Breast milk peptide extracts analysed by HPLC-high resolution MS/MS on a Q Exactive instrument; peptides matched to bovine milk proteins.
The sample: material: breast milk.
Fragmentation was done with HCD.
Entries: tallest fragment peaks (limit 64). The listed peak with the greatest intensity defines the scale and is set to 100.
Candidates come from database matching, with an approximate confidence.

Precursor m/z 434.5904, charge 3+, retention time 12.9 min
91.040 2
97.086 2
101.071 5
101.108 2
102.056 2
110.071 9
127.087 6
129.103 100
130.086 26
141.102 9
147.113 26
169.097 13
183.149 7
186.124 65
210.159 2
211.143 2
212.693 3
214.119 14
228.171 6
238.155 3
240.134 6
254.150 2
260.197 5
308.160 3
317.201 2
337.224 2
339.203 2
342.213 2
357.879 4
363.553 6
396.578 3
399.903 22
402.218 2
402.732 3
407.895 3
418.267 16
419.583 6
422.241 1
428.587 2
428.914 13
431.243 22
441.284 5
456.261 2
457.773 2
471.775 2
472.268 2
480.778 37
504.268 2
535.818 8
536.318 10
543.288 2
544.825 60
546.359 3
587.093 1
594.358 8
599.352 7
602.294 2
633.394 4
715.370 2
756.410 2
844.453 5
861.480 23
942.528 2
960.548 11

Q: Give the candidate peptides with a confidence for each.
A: NVKVGGNSKGTLK - 99%

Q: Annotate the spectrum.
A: y1-H2O 129.103; a2 186.124; y11²⁺ 544.825; y10²⁺ 480.778; y1-NH3 130.086; y1 147.113; y9 861.480; y9²⁺ 431.243; y4 418.267; b2 214.119; precursor-NH3³⁺ 428.914; y10 960.548; y11-H2O²⁺ M+1 536.318; y12²⁺ 594.358; y11-H2O²⁺ 535.818; internal-VK 228.171; y11³⁺ 363.553; y2 260.197; y9-NH3 844.453; b4 441.284; y6 633.394; y5 546.359; y12³⁺ 396.578; y8²⁺ 402.732; y6²⁺ 317.201; imm K 101.108; precursor-H2O³⁺ 428.587; y10-NH3²⁺ 472.268; b3 342.213; y10-H2O²⁺ 471.775; y9-H2O²⁺ 422.241